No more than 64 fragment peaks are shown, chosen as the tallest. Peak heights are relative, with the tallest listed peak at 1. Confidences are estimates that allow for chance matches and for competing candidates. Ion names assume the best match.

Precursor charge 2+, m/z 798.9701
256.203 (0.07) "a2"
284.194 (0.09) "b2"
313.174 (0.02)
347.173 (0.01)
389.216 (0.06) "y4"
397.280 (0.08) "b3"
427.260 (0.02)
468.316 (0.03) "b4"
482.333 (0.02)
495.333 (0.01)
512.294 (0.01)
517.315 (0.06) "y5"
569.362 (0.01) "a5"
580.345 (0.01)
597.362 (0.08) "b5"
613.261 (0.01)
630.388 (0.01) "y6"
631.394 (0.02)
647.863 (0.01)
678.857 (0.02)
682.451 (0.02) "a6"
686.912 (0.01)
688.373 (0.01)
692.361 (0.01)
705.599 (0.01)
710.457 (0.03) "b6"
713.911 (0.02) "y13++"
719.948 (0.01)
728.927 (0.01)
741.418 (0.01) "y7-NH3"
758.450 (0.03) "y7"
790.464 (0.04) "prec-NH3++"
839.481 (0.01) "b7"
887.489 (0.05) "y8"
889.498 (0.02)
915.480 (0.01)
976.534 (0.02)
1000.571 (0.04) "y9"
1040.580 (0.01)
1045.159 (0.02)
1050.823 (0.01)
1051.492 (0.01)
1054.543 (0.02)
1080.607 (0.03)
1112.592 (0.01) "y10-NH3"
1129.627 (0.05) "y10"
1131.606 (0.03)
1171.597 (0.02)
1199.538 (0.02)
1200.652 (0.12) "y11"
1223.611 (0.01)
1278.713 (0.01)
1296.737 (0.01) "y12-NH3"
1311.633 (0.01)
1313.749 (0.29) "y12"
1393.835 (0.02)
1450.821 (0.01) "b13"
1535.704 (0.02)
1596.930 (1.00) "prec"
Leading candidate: [Carbamidomethyl]-ILLAELEQLKGQGK - 0.85
Modifications: carbamidomethylation on the N-terminus
Formula: C71H125N19O22
Mass error: +0.6 ppm
Bonds covered: 11 of 13
Order not fixed by the main ion series: G11-G13

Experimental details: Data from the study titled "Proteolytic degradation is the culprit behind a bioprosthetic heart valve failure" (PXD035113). The sample analysed here came from Homo sapiens. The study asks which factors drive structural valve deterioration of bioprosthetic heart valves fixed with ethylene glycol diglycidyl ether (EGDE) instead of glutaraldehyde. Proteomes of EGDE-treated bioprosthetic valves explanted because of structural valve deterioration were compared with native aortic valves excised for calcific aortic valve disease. The enzyme used for digestion was trypsin. Mass spectrometer: maXis.